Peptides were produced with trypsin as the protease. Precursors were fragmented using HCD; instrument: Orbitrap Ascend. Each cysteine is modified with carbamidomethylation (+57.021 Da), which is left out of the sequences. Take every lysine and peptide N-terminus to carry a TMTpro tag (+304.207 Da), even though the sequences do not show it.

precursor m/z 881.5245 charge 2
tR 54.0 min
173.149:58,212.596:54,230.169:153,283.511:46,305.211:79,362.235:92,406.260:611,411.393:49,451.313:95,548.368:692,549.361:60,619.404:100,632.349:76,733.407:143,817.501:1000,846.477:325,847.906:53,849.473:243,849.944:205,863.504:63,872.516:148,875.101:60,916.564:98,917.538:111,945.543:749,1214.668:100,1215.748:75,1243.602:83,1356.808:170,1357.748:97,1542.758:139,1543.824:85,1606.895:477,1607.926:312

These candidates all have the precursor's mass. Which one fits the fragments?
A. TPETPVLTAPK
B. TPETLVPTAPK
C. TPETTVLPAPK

B
The counts of b and y ions that match are 7 for A, 11 for B and 7 for C.

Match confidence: almost certain, 99%
Marked peaks:
- intact tag, 305.211
- b1, 406.260
- y1, 451.313
- y2, 548.368
- y3, 619.404
- b3, 632.349
- b4, 733.407
- y5, 817.501
- b5, 846.477
- p-H2O++, 872.516
- y6, 916.564
- b6, 945.543
- b9, 1214.668
- y10, 1356.808